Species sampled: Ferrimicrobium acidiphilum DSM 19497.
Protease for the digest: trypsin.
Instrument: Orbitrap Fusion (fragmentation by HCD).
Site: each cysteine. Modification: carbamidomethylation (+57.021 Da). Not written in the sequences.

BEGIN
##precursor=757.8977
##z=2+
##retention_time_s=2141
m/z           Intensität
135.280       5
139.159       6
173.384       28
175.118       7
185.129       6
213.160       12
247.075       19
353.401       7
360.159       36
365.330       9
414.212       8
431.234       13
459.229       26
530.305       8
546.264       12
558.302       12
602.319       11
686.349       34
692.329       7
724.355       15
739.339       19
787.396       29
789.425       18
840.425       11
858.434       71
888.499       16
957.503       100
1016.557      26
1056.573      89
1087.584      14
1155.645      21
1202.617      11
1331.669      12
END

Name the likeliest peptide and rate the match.
MDIVVVATPELGDR
Confidence: near certain

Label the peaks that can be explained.
957.503 y9; 1056.573 y10; 858.434 y8; 360.159 b3; 686.349 y6; 787.396 y7; 459.229 b4; 1155.645 y11; 247.075 b2; 431.234 a4; 558.302 b5; 213.160 int. IV; 840.425 y8-H2O; 530.305 a5; 175.118 y1
Likely co-fragmented peptide: IAEDAGAVAVMALER, charge 2, m/z 758.39; its peaks: 185.129 b2; 888.499 y8; 1016.557 y10; 1202.617 y12; 1331.669 y13